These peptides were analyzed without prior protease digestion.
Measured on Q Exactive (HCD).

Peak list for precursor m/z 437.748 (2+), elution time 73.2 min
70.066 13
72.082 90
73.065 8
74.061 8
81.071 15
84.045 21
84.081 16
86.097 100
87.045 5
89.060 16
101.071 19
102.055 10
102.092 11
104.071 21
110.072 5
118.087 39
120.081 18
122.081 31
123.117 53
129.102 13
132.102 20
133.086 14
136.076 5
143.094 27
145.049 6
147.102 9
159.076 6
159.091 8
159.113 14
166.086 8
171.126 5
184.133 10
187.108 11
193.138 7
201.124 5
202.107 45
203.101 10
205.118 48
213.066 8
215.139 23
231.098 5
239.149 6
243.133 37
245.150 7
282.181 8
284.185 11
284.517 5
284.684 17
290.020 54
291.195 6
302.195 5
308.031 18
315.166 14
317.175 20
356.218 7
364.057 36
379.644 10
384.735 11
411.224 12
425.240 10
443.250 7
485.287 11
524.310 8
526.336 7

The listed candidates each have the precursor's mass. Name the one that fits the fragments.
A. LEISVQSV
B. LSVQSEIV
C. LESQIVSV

LEISVQSV, listed as A. How many b and y ions does each candidate match? 5 for A, 2 for B and 3 for C.

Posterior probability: 0.95
Fragment assignments:
immonium V	72.082
immonium E-H2O	84.045
immonium L/I	86.097
immonium Q	101.071
immonium E	102.055
y1	118.087
y2-H2O	187.108
y2	205.118
a2	215.139
b2	243.133
y3-H2O	315.166
b3	356.218
b4-H2O	425.240
b4	443.250
b5-H2O	524.310